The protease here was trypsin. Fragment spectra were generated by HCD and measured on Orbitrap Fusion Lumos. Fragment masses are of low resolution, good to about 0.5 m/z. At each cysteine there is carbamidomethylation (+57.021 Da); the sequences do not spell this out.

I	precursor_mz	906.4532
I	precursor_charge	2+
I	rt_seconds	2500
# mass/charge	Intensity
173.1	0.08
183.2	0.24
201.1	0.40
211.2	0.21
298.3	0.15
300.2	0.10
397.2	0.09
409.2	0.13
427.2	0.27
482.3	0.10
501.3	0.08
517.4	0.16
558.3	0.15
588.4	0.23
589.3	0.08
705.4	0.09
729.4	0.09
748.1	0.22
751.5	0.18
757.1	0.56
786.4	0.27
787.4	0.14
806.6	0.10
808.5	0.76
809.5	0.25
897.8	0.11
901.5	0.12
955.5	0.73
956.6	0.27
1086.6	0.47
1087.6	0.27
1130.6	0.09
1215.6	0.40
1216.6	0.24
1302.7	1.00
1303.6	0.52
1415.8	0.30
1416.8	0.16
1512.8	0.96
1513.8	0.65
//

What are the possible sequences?
* AEVPLSEMFGYATQLR: firm

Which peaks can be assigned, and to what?
173.1: a2; 183.2: b2-H2O; 201.1: b2; 300.2: b3; 397.2: b4; 482.3: a5; 517.4: y4; 588.4: y5; 589.3: y5 M+1; 748.1: y13-H2O²⁺; 751.5: y6; 757.1: y13²⁺; 806.6: y14²⁺; 808.5: y7; 809.5: y7 M+1; 897.8: precursor-H2O²⁺; 955.5: y8; 956.6: y8 M+1; 1086.6: y9; 1087.6: y9 M+1; 1215.6: y10; 1216.6: y10 M+1; 1302.7: y11; 1303.6: y11 M+1; 1415.8: y12; 1416.8: y12 M+1; 1512.8: y13; 1513.8: y13 M+1

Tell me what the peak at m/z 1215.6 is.
m/z 1215.6 is identified as y10, representing the last 10 residues (EMFGYATQLR), charge 1+.